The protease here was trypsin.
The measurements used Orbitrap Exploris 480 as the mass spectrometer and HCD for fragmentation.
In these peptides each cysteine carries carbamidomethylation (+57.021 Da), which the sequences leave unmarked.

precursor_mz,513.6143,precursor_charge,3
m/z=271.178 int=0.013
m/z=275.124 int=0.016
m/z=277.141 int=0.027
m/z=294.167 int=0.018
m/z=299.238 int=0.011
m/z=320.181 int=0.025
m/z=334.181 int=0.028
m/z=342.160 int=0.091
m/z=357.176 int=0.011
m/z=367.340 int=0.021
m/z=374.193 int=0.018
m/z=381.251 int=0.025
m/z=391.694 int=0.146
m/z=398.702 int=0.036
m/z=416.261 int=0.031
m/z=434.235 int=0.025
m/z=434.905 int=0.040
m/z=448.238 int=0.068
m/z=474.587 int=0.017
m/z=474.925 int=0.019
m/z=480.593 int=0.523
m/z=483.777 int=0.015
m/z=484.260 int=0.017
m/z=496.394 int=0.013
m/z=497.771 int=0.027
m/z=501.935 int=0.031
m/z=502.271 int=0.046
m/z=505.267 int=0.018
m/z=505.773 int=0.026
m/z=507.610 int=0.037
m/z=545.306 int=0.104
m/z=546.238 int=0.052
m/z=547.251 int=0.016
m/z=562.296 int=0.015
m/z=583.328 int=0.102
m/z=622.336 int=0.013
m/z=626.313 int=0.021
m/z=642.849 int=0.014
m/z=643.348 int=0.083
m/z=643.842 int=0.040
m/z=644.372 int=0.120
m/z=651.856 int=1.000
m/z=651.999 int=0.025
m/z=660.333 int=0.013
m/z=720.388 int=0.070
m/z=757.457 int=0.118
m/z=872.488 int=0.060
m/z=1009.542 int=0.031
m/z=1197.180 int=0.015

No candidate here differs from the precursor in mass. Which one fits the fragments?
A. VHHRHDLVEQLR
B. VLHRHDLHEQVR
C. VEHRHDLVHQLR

A, VHHRHDLVEQLR. How many b and y ions match? 17 for A, 1 for B and 4 for C.

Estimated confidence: 99%
Fragment annotation:
- y3, 416.261
- y4, 545.306
- y5, 644.372
- y6, 757.457
- y7, 872.488
- y8, 1009.542
- y8 2+, 505.267
- y9 2+, 583.328
- y10 2+, 651.856
- y10 3+, 434.905
- y11 2+, 720.388
- y11 3+, 480.593
- b3, 374.193
- b5 2+, 334.181
- b6 2+, 391.694
- b7 2+, 448.238
- b8 2+, 497.771
- b9 2+, 562.296
- b10 2+, 626.313
- y2-NH3, 271.178
- y10-H2O 2+, 642.849
- y10-NH3 2+, 643.348
- p-H2O 3+, 507.610
- int(HH), 275.124
- int(HR), 294.167
- int(VEQ), 357.176